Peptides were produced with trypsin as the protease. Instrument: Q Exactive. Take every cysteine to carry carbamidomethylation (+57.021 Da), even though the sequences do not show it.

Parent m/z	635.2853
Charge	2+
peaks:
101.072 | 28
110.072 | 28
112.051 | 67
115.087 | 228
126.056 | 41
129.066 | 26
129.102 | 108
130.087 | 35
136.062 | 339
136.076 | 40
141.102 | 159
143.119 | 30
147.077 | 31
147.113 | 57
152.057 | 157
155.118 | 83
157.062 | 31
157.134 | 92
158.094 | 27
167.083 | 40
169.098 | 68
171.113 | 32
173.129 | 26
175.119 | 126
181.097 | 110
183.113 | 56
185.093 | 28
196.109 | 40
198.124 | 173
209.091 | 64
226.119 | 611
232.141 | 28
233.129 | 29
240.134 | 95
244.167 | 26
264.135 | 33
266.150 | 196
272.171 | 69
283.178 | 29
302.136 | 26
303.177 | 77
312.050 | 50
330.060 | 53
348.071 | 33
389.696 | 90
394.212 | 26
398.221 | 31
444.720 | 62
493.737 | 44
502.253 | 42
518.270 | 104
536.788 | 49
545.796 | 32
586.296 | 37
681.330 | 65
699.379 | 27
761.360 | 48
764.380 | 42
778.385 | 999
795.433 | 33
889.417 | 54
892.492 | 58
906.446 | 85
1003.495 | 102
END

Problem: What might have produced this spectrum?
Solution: S(+79.97)VPQPYGGQTR, 99%

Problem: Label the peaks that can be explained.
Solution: 101.072 = immonium Q, 136.076 = immonium Y, 158.094 = y1-NH3+, 169.098 = b2-H3PO4+, 175.119 = y1+, 266.150 = b3-H3PO4+, 389.696 = y7++, 394.212 = b4-H3PO4+, 444.720 = y8-H2O++, 493.737 = y9-NH3++, 502.253 = y9++, 518.270 = y5+, 586.296 = parent-H3PO4++, 681.330 = y6+, 761.360 = y7-NH3+, 778.385 = y7+, 889.417 = y8-NH3+, 906.446 = y8+, 1003.495 = y9+

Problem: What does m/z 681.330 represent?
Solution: The annotation at m/z 681.330 is y6+, which stands for the last 6 residues (YGGQTR), charge 1+.

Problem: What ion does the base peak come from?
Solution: Identity of m/z 778.385: y7+ - the last 7 residues (PYGGQTR), charge 1+.

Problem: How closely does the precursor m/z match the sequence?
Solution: Computed m/z 635.2848, giving +0.8 ppm error.

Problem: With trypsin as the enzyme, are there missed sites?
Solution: No missed sites.